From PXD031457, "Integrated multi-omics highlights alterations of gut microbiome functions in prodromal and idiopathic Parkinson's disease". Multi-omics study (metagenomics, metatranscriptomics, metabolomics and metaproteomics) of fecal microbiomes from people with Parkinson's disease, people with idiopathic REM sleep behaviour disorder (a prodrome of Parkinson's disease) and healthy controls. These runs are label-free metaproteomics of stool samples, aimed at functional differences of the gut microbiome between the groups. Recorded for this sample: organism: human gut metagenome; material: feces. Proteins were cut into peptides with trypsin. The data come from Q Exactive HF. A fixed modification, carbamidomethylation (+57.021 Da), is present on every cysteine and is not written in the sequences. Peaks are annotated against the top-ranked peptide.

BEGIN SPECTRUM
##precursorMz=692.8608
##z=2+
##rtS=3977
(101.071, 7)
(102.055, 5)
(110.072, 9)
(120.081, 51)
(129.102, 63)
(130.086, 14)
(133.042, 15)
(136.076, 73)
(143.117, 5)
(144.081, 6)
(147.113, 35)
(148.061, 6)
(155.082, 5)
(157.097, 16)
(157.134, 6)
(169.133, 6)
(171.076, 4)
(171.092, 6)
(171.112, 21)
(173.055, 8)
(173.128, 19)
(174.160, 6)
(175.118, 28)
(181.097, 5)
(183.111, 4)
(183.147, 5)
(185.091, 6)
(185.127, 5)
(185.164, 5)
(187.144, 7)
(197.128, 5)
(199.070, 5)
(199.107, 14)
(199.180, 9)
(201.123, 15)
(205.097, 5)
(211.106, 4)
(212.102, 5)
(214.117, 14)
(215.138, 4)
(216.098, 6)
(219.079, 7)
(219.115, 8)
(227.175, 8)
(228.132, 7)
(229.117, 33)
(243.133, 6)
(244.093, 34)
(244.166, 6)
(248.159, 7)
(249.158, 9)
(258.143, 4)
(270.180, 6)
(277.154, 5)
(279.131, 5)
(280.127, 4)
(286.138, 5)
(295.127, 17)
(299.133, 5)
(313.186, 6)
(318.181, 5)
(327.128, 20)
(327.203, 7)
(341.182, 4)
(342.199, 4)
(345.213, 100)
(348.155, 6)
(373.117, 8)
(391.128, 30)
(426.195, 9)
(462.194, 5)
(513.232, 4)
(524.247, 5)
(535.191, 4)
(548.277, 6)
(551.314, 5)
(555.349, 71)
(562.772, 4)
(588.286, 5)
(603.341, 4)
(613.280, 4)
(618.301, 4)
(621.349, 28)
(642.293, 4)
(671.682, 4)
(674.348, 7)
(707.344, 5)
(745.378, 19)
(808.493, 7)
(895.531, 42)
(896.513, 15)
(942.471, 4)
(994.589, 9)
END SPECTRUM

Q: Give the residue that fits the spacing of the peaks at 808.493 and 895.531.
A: Spacing 87.038 -> serine (S), residue mass 87.032.

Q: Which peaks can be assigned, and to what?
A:
y1+ +K: 147.113
y2+ +T: 248.159
y3+ +P: 345.213
y5+ +PL: 555.349
y8+ +GPV: 808.493
y9+ +S: 895.531
y10+ +V: 994.589
b2+ +N(deam)G: 173.055
b3+ +A: 244.093
b4+ +M(ox): 391.128
y1-H2O+: 129.102
y1-NH3+: 130.086
y3-H2O+: 327.203
b4-CH4SO+: 327.128
b4-H2O+: 373.117
b5-CH4SO+: 426.195
b6-CH4SO+: 513.232
a3+: 216.098
VSGP internal: 341.182

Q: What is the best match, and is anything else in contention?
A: {"N(deam)GAM(ox)VSGPVPLPTK": 0.98}